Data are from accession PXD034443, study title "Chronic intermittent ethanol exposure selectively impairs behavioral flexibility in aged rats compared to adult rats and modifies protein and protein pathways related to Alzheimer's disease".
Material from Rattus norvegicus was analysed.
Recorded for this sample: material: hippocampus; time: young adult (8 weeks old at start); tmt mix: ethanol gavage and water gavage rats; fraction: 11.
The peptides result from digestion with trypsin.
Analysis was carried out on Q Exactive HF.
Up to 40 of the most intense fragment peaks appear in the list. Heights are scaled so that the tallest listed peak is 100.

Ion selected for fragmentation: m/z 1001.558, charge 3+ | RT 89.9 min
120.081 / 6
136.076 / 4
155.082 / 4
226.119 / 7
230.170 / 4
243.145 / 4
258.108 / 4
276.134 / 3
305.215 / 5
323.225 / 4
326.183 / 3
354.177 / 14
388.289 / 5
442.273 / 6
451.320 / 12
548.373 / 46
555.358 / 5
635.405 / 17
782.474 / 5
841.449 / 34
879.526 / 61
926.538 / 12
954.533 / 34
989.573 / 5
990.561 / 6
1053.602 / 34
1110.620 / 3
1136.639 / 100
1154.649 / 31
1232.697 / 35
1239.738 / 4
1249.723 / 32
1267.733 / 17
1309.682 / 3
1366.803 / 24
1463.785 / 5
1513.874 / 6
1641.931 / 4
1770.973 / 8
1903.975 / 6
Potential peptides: {"[+304.2071]-HIGNDIVTIVFQEPGAQPFSPK[+304.2071]": "99%"}
Calculated mass: 3001.6522 Da | Bonds covered: 16 of 21 | Order taken from the database: G3-D5, P14-Q17
Ion assignments: 120.081 imm(F), 155.082 internal PG, 226.119 internal QP, 258.108 internal QE, 276.134 internal FQ, 305.215 cleaved tag, 354.177 internal PGAQ, 442.273 b1, 451.320 y1, 548.373 y2, 555.358 b2, 635.405 y3, 782.474 y4, 841.449 b5, 879.526 y5, 926.538 a6, 954.533 b6, 989.573 y6-18, 990.561 y6-17, 1053.602 b7, 1136.639 b8-18, 1154.649 b8, 1232.697 y9, 1239.738 a9, 1249.723 b9-18, 1267.733 b9, 1366.803 b10, 1513.874 b11, 1641.931 b12, 1770.973 b13